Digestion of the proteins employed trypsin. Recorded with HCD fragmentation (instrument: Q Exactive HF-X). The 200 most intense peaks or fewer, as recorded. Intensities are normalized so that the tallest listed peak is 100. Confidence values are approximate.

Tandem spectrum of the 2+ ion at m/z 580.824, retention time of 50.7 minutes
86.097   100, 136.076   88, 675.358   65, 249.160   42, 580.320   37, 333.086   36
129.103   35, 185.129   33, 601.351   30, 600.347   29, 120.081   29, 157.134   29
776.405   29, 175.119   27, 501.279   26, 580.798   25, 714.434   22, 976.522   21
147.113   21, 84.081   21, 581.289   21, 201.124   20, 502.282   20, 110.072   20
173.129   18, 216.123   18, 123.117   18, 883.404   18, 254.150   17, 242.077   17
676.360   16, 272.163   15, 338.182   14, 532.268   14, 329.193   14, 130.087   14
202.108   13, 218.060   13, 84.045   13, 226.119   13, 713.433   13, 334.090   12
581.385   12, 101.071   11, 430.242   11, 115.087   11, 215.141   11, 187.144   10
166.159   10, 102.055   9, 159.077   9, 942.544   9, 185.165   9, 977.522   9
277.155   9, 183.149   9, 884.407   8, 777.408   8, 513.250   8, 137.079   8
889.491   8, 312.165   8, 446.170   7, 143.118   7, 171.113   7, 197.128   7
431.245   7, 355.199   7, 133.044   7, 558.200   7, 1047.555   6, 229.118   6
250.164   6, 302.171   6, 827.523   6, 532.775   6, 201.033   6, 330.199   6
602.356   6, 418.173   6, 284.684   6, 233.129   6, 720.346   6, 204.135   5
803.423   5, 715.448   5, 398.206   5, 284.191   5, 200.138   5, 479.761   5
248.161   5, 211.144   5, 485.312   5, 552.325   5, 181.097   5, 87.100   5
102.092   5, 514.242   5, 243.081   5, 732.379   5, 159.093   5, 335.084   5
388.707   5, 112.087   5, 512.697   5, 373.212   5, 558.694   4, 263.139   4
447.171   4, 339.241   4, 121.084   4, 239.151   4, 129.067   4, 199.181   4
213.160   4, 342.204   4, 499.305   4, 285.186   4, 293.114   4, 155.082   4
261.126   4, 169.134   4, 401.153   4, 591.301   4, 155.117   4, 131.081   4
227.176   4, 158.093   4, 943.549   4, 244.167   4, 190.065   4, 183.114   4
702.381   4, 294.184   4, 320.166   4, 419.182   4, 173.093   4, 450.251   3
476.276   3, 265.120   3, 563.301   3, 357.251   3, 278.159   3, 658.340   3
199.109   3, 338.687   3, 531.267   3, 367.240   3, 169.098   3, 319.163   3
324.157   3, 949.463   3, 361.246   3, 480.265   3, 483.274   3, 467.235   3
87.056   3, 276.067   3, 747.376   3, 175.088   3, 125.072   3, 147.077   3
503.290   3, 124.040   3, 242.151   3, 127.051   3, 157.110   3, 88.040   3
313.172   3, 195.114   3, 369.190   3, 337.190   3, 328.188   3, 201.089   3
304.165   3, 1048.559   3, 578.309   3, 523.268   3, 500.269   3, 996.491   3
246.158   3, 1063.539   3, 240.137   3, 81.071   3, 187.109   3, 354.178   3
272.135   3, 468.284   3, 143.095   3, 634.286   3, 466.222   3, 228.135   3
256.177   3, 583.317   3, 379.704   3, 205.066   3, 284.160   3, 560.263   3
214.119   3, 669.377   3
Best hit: LASLTPQQFR
Confidence in the match: 0.95
Not ruled out: none
PTMs: none
Molecular formula: C52H85N15O15
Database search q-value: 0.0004
Residues the ladder does not order: Q8-F9
Labelled peaks: Imm-Q-NH3 at 84.045; Imm-L/I at 86.097; Imm-L/I isotope at 87.100; Imm-Q at 101.071; Imm-R-NH3 at 112.087; Imm-F at 120.081; Imm-F isotope at 121.084; y1-H2O at 157.110; a2 at 157.134; y1-NH3 at 158.093; y1 at 175.119; b2 at 185.129; a3 at 244.167; b3-H2O at 254.150; b3 at 272.163; internal-SLT-H2O at 284.160; internal-SLT at 302.171; y5++ at 338.182; y5++ isotope at 338.687; internal-PQQ at 354.178; y6-H2O++ at 379.704; y6++ at 388.707; y3 at 450.251; b5-H2O at 468.284; y8-H2O++ at 479.761; y8-H2O++ isotope at 480.265; y4 at 578.309; y5 at 675.358; y5 isotope at 676.360; y6 at 776.405; y6 isotope at 777.408; y7 at 889.491; y8 at 976.522; y8 isotope at 977.522; y9 at 1047.555; y9 isotope at 1048.559
Likely co-fragmented peptide: YLYEDDLTK, charge 2, m/z 580.28; its peaks: y1 at 147.113; y2 at 248.161; b2 at 277.155; y3 at 361.246; y4 at 476.276; y5 at 591.301; y6 at 720.346; y7 at 883.404; y8 at 996.491